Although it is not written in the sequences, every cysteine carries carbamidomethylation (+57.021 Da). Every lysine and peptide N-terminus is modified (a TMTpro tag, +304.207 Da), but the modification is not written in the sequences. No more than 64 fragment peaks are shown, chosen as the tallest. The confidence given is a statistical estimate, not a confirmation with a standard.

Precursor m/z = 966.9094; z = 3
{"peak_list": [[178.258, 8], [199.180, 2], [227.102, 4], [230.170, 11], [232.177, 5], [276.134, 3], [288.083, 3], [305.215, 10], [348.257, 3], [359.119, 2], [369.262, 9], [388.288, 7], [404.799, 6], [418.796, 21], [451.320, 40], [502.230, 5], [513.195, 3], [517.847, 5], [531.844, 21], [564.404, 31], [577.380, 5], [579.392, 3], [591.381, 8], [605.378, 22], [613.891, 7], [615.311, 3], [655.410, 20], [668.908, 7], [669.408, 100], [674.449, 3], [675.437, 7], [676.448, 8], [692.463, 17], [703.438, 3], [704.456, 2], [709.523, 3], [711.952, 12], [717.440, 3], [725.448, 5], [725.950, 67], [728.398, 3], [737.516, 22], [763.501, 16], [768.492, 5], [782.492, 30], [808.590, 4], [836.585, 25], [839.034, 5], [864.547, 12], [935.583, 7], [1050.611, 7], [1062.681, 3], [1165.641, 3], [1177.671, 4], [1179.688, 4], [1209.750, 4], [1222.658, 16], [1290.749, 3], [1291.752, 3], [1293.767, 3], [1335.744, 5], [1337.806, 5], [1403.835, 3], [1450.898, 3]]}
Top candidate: KVPEFQLLIGDDATAQLK [0.99]
Modifications: only the fixed ones
Share of listed intensity explained: 78%
Bonds covered: 16 of 17
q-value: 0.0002
Protein match: Mannose-6-phosphate isomerase (Mpi, Q924M7)
Protein positions: 163-180
Taxon: Mus musculus
Observed mass: 2897.706 Da
Residues the ladder does not order: P3-E4
Assigned peaks:
451.320	y_1
564.404	y_2
692.463	y_3
763.501	y_4
864.547	y_5
935.583	y_6
1050.611	y_7
1165.641	y_8
1222.658	y_9
1335.744	y_10
737.516	b_1
369.262	b_1(2+)
836.585	b_2
418.796	b_2(2+)
1062.681	b_4
531.844	b_4(2+)
1209.750	b_5
605.378	b_5(2+)
1337.806	b_6
669.408	b_6(2+)
1450.898	b_7
725.950	b_7(2+)
782.492	b_8(2+)
839.034	b_9(2+)
674.449	y_3-H2O
675.437	y_3-NH3
717.440	b_7-NH3(2+)
709.523	a_1
808.590	a_2
227.102	internal PE
276.134	internal FQ
288.083	internal GDD
359.119	internal GDDA
502.230	internal PEFQ
615.311	internal PEFQL
728.398	internal PEFQLL
305.215	tag ion

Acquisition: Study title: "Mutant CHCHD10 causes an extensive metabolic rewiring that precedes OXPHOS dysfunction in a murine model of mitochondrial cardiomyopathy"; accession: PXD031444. The sample derives from Mus musculus. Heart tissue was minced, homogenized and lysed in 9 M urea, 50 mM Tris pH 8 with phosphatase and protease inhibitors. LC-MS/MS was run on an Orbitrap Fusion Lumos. For digestion, trypsin was used. Which instrument and fragmentation? Orbitrap Fusion Lumos and HCD.